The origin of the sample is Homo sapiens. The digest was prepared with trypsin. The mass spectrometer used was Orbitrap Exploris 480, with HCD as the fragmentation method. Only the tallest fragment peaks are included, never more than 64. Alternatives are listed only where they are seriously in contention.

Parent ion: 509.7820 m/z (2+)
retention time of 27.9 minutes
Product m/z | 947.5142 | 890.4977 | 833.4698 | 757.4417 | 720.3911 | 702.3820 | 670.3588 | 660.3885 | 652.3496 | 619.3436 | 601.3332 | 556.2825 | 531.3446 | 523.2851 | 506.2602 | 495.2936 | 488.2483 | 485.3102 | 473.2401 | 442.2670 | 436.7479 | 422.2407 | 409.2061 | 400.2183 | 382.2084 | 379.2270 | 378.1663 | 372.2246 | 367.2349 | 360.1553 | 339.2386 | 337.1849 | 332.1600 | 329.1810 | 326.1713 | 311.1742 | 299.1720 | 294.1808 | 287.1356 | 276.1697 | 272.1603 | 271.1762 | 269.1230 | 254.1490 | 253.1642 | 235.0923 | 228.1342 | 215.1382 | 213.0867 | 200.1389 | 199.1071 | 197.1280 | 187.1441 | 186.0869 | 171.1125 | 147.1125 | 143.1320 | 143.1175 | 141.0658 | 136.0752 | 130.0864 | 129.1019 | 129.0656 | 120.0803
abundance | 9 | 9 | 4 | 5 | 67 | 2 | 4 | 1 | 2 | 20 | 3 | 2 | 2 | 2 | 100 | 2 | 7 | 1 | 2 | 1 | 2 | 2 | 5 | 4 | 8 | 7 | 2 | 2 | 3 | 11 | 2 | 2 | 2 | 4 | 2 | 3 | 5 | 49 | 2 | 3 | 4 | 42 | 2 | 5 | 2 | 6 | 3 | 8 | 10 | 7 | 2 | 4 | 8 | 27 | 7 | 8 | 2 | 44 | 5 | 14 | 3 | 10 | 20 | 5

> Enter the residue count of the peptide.
Its length is 10 residues.

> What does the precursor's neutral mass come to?
Applying (m/z − 1.00728) × 2 yields 1017.549 Da.

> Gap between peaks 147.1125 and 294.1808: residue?
Delta = 147.0683; match: phenylalanine (F) (residue mass 147.0684).

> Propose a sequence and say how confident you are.
AGGITLPDFK
Probability correct: 0.99
Competing matches: none close

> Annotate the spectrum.
147.1125,y1 +K
294.1808,y2 +F
409.2061,y3 +D
506.2602,y4 +P
619.3436,y5 +L
720.3911,y6 +T
833.4698,y7 +I
890.4977,y8 +G
947.5142,y9 +G
129.0656,b2 +AG
186.0869,b3 +G
299.1720,b4 +I
400.2183,b5 +T
129.1019,y1-H2O
130.0864,y1-NH3
276.1697,y2-H2O
488.2483,y4-H2O
601.3332,y5-H2O
702.3820,y6-H2O
436.7479,y8-H2O++
382.2084,b5-H2O
495.2936,b6-H2O
271.1762,a4
372.2246,a5
143.1175,int GI-CO
171.1125,int GI
187.1441,int IT-CO
197.1280,int IT-H2O
213.0867,int PD
215.1382,int IT
228.1342,int GGI
254.1490,int GIT-H2O
272.1603,int GIT
326.1713,int LPD
329.1810,int GGIT
360.1553,int PDF
473.2401,int LPDF
120.0803,Imm-F

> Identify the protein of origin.
LINE-1 retrotransposable element ORF2 protein (O00370), residues 867 to 876.

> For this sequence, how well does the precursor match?
Calc. m/z 509.7820, error 0.0 ppm.